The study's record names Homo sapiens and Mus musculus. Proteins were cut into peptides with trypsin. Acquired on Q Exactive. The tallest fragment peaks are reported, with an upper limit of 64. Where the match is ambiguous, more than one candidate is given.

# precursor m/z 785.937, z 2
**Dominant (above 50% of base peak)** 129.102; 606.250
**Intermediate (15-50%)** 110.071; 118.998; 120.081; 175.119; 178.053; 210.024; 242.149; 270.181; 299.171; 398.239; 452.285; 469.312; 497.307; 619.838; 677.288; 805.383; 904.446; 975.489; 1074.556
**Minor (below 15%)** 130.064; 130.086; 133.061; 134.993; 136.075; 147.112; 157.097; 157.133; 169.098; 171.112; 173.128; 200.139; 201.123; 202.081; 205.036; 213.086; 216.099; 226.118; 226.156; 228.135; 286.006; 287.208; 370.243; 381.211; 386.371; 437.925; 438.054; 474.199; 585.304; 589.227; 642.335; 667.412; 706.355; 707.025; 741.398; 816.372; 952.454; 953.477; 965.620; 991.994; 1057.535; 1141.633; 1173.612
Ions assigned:
* 133.061 = y1
* 606.250 = y6
* 677.288 = y7
* 805.383 = y8
* 904.446 = y9
* 975.489 = y10
* 1074.556 = y11
* 157.097 = b2
* 270.181 = b3
* 398.239 = b4
* 497.307 = b5
* 667.412 = b7
* 965.620 = b10
* 589.227 = y6-NH3
* 1057.535 = y11-NH3
* 642.335 = y13-H2O^2
* 381.211 = b4-NH3
* 129.102 = a2
* 370.243 = a4
* 469.312 = a5
* 169.098 = int. AP
* 171.112 = int. GL
* 200.139 = int. KA
* 226.118 = int. APG
* 228.135 = int. QV
* 242.149 = int. LQ
* 299.171 = int. GLQ
* 474.199 = int. PGFGD
* 120.081 = immonium F
Proposed peptides:
1. VGLQVVAVKAPGFGDN (0.99)
Mods: none
Chemical formula: C71H115N19O21
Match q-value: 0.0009
Observed mass: 1569.859 Da